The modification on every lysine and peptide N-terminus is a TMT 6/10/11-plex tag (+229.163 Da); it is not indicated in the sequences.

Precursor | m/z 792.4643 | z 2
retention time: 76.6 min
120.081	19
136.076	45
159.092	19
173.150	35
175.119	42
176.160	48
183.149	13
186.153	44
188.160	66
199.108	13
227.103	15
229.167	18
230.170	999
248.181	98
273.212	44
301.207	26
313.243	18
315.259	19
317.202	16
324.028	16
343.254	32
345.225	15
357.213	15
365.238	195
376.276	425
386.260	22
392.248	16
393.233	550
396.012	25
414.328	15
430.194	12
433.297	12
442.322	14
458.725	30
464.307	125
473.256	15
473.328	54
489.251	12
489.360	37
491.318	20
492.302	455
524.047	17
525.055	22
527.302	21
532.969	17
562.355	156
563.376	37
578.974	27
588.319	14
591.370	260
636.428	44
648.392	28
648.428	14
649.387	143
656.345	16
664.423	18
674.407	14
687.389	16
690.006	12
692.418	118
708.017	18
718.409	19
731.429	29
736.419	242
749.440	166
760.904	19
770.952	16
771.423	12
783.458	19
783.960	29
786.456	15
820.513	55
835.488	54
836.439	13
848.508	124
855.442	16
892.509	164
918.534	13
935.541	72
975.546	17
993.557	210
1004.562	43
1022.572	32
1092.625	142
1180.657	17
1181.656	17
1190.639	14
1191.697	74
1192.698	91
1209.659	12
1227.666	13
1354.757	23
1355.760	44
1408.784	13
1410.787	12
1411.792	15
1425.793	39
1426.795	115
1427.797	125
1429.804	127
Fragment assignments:
376.276: y1
562.355: y2
649.387: y3
736.419: y4
835.488: y5
892.509: y6
993.557: y7
1092.625: y8
1191.697: y9
393.233: b1
492.302: b2
591.370: b3
692.418: b4
749.440: b5
848.508: b6
935.541: b7
1022.572: b8
718.409: y4-18
975.546: y7-18
674.407: b4-18
731.429: b5-18
1004.562: b8-18
1190.639: b9-18
365.238: a1
464.307: a2
563.376: a3
664.423: a4
820.513: a6
783.458: p-18(2+)
357.213: int(VVTG)
136.076: Imm-Y
159.092: Imm-W
230.170: whole tag
783.960: p-18(2+) isotope
1192.698: y9 isotope
Proposed peptide: YVVTGVSSWK
Conf.: 99%
Competing matches: none
PTMs: only the fixed ones
Theoretical neutral mass: 1582.9125 Da
Bonds covered: 9 of 9
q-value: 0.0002
Residues the ladder does not order: none

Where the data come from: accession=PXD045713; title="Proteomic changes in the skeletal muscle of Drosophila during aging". This sample is of Drosophila melanogaster origin. Experimental condition: run type: fraction series; strain: w1118; material: thorax (skeletal muscle), male; mixed conditions: age 1 week and 8 weeks; fraction: 13. Enzyme: trypsin. Measured on Orbitrap Fusion (HCD).